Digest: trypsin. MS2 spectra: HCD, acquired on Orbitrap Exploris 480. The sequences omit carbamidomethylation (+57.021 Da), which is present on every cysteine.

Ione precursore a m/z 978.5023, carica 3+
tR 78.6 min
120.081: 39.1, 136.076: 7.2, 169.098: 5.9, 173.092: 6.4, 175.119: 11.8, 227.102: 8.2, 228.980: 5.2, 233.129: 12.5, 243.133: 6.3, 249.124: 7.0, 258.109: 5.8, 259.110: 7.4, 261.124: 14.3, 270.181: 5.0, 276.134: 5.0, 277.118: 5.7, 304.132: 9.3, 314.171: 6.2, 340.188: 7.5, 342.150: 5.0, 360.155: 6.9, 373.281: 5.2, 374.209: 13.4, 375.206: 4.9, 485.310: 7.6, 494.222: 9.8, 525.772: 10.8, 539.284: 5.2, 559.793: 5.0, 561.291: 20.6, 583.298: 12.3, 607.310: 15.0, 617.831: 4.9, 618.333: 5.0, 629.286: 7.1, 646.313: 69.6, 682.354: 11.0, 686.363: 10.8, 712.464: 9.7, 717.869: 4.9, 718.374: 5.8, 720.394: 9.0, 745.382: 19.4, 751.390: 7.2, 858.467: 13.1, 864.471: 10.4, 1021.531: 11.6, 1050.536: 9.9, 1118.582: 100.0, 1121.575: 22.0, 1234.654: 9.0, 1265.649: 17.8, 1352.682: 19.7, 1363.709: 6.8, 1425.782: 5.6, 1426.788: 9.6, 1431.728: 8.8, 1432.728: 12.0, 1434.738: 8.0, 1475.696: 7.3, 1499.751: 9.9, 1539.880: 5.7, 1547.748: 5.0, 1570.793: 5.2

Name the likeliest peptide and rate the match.
LQHGFPALGEALEAFSFPYLVPGWMR (0.99)

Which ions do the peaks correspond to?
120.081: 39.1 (immonium F), 136.076: 7.2 (immonium Y), 169.098: 5.9 (int PA), 173.092: 6.4 (?), 175.119: 11.8 (y1), 227.102: 8.2 (?), 228.980: 5.2 (?), 233.129: 12.5 (int PY-CO), 243.133: 6.3 (int LE), 249.124: 7.0 (?), 258.109: 5.8 (int GEA), 259.110: 7.4 (?), 261.124: 14.3 (int PY), 270.181: 5.0 (?), 276.134: 5.0 (?), 277.118: 5.7 (?), 304.132: 9.3 (?), 314.171: 6.2 (int EAL), 340.188: 7.5 (?), 342.150: 5.0 (?), 360.155: 6.9 (?), 373.281: 5.2 (?), 374.209: 13.4 (int PYL), 375.206: 4.9 (?), 485.310: 7.6 (?), 494.222: 9.8 (?), 525.772: 10.8 (b10 2+), 539.284: 5.2 (int PALGEA), 559.793: 5.0 (y9 2+), 561.291: 20.6 (b11 2+), 583.298: 12.3 (b5), 607.310: 15.0 (?), 617.831: 4.9 (b12 2+), 618.333: 5.0 (b12 2+ isotope), 629.286: 7.1 (y5-NH3), 646.313: 69.6 (y5), 682.354: 11.0 (b13 2+), 686.363: 10.8 (?), 712.464: 9.7 (?), 717.869: 4.9 (b14 2+), 718.374: 5.8 (b14 2+ isotope), 720.394: 9.0 (?), 745.382: 19.4 (y6), 751.390: 7.2 (b7), 858.467: 13.1 (y7), 864.471: 10.4 (b8), 1021.531: 11.6 (y8), 1050.536: 9.9 (b10), 1118.582: 100.0 (y9), 1121.575: 22.0 (b11), 1234.654: 9.0 (b12), 1265.649: 17.8 (y10), 1352.682: 19.7 (y11), 1363.709: 6.8 (b13), 1425.782: 5.6 (?), 1426.788: 9.6 (?), 1431.728: 8.8 (?), 1432.728: 12.0 (?), 1434.738: 8.0 (b14), 1475.696: 7.3 (?), 1499.751: 9.9 (y12), 1539.880: 5.7 (?), 1547.748: 5.0 (?), 1570.793: 5.2 (y13)

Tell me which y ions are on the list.
y1, y5, y6, y7, y8, y9, y10, y11, y12 and y13.

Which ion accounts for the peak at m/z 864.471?
m/z 864.471 is identified as b8, representing the first 8 residues (LQHGFPAL), charge 1+.

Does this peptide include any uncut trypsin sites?
Count: 0.

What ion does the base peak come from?
Identity of m/z 1118.582: y9 - the last 9 residues (PYLVPGWMR), charge 1+.